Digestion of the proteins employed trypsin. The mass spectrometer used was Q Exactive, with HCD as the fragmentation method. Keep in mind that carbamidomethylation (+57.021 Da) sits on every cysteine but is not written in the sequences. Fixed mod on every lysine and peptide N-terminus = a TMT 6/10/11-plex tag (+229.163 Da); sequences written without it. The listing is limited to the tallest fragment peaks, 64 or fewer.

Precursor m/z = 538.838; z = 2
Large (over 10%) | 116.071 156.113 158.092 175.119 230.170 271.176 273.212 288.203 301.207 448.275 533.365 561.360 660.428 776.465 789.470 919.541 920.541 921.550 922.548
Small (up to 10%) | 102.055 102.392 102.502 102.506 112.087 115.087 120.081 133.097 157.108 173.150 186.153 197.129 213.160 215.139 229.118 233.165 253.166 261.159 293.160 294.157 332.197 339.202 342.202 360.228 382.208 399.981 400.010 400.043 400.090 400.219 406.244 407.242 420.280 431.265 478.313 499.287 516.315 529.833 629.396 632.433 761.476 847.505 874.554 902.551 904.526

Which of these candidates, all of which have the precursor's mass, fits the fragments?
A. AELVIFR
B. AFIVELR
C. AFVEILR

AFIVELR, listed as B. Matched b and y ion counts: 4 for A, 11 for B and 8 for C.

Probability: 99%
Peak annotations: [(102.055, "imm. E"), (112.087, "imm. R-NH3"), (120.081, "imm. F"), (157.108, "y1-H2O"), (158.092, "y1-NH3"), (175.119, "y1"), (213.160, "internal-IV"), (229.118, "internal-VE"), (230.170, "tag ion"), (233.165, "internal-FI-CO"), (261.159, "internal-FI"), (271.176, "y2-NH3"), (273.212, "a1"), (288.203, "y2"), (301.207, "b1"), (342.202, "internal-IVE"), (360.228, "internal-FIV"), (400.219, "y3-NH3"), (420.280, "a2"), (448.275, "b2"), (499.287, "y4-NH3"), (516.315, "y4"), (529.833, "p-H2O(2+)"), (533.365, "a3"), (561.360, "b3"), (629.396, "y5"), (632.433, "a4"), (660.428, "b4"), (761.476, "a5"), (776.465, "y6"), (789.470, "b5"), (874.554, "a6"), (902.551, "b6")]